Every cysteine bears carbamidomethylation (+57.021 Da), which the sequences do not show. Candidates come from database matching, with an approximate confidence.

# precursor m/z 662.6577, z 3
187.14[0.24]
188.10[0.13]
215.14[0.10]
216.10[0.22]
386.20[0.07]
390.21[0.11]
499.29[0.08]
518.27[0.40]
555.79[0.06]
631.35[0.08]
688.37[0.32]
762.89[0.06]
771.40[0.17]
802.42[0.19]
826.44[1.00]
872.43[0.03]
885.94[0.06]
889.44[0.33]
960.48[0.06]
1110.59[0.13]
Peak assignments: 390.21 y3, 518.27 y4, 631.35 y5, 688.37 y6, 802.42 y7, 889.44 y8, 960.48 y9, 771.40 y14 2+, 885.94 y16 2+, 216.10 b2, 872.43 y8-NH3, 762.89 y14-NH3 2+, 188.10 a2
Peptide candidates:
#1 NTNDPIKNEASNGLQNTR [confident, 99%]
Mods: none | Calculated mass: 1984.9562 Da | Precursor error: -2.5 ppm | Intensity explained: 56% | Bonds covered: 9 of 17 | Protein match: Peptidyl-prolyl cis-trans isomerase (ppiA, Q88EC5) | Taxon: Pseudomonas putida | Measured neutral mass: 1984.951 Da
Another precursor seems to contribute: TLGNLPAEERPK, charge 2, m/z 662.86; its peaks: 215.14 b2, 386.20 b4, 499.29 b5, 826.44 y7, 1110.59 y10

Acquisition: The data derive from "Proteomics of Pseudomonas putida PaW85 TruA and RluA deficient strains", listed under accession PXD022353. Sample organism: Pseudomonas putida KT2440. Sample details: strain: PaW85 (KT2440 isogenic); material: whole cells; genotype: rluA deletion; medium: M9 glucose + casamino acids; time: mid-log phase. Protease for the digest: trypsin. The spectra were recorded on LTQ Orbitrap XL.